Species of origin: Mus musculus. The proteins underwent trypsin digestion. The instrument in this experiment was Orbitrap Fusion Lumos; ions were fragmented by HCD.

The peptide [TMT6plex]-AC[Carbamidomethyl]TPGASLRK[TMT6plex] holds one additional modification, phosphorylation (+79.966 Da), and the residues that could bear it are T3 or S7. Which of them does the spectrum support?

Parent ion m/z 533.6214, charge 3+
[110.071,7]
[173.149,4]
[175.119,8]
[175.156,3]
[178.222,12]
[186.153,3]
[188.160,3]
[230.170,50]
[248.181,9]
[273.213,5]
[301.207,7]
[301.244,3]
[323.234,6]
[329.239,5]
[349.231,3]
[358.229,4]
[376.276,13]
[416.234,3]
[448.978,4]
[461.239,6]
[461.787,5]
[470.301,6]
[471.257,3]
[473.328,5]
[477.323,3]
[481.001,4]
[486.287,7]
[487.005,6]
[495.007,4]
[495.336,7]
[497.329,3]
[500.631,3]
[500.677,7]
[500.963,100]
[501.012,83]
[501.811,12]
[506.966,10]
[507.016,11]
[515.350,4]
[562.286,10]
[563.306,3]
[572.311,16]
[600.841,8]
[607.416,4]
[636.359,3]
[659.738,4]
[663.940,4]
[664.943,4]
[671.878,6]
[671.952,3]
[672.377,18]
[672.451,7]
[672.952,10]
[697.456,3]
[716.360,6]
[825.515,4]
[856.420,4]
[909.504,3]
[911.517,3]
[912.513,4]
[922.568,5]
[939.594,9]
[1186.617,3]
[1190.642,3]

Evidence: b3 at 562.286 and b5 at 716.360. Fits S7. Does not fit T3. The modification lies on S7, hence [TMT6plex]-AC[Carbamidomethyl]TPGAS[Phospho]LRK[TMT6plex].

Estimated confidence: very strong, 99%
Ions assigned:
230.17: tag ion
273.21: a1
301.21: b1
323.23: y3 2+
376.28: y1
461.24: b2
470.30: y7-H3PO4 2+
500.96: parent-H3PO4 3+
515.35: y2-NH3
562.29: b3
563.31: b9-H3PO4 2+
600.84: y9-H3PO4 2+
716.36: b5
856.42: b7-H3PO4
939.59: y7-H3PO4